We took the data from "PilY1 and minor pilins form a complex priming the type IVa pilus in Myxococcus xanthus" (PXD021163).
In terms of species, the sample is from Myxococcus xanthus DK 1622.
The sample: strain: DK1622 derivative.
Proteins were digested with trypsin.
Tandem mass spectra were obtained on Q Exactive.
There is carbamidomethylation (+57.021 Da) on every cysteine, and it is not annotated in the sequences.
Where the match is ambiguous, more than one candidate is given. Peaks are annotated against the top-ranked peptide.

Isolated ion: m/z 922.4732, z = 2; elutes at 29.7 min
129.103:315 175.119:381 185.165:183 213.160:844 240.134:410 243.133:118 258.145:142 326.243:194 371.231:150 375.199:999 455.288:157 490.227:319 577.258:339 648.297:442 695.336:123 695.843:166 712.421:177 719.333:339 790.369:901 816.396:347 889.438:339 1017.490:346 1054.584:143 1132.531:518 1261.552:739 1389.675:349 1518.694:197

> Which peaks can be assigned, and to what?
175.119 (y1+); 375.199 (y3+); 490.227 (y4+); 577.258 (y5+); 648.297 (y6+); 719.333 (y7+); 790.369 (y8+); 889.438 (y9+); 1017.490 (y10+); 1132.531 (y11+); 1261.552 (y12+); 1389.675 (y13+); 695.336 (y13++); 1518.694 (y14+); 816.396 (y15++); 213.160 (b2+); 326.243 (b3+); 455.288 (b4+); 712.421 (b6+); 1054.584 (b9+); 185.165 (a2+); 240.134 (int(EK-H2O)); 243.133 (int(IE)); 258.145 (int(EK)); 371.231 (int(IEK)); 695.843 (y13++ M+1)

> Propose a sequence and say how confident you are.
VLIEKEDQVAAASN[+0.9840]AER - near certain

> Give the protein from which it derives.
Uncharacterized protein (MXAN_1263, Q1DCV3), residues 109 to 125.

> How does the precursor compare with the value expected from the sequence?
m/z calculated: 922.4734. Resulting error: -0.3 ppm.

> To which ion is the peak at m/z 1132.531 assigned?
mz=1132.531; ion=y11+; description=the last 11 residues (DQVAAASNAER), charge 1+

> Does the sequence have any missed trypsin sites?
1, C-terminal to K5.